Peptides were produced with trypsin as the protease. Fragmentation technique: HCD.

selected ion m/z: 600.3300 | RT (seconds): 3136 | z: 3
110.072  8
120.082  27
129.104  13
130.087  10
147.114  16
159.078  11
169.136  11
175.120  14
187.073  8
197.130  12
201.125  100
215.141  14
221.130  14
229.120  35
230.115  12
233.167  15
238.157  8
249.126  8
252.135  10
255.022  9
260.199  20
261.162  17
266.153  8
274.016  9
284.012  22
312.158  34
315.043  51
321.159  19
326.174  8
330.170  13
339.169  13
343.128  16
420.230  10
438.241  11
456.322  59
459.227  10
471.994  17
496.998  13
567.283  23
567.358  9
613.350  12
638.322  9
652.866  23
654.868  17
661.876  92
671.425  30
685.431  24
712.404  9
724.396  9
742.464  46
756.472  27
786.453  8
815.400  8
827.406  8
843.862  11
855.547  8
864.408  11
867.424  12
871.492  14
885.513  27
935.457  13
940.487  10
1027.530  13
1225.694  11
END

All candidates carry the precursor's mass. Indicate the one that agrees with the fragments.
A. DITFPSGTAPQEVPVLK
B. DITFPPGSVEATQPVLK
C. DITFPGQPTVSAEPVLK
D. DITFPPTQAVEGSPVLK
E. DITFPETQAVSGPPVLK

B; DITFPPGSVEATQPVLK.

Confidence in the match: 99%
Fragment ions: 120.082 -> immonium F, 129.104 -> y1-H2O, 130.087 -> y1-NH3, 147.114 -> y1, 169.136 -> internal PV-CO, 197.130 -> internal PV, 201.125 -> a2, 215.141 -> internal IT, 221.130 -> internal TF-CO, 229.120 -> b2, 230.115 -> internal TQ, 249.126 -> internal TF, 252.135 -> internal PPG, 260.199 -> y2, 312.158 -> b3-H2O, 330.170 -> b3, 339.169 -> internal PPGS, 438.241 -> internal PPGSV, 456.322 -> y4, 459.227 -> b4-H2O, 567.283 -> internal PPGSVE, 567.358 -> y5-NH3, 613.350 -> y12(2+), 652.866 -> y13-H2O(2+), 661.876 -> y13(2+), 685.431 -> y6, 756.472 -> y7, 815.400 -> b8, 885.513 -> y8, 1225.694 -> y12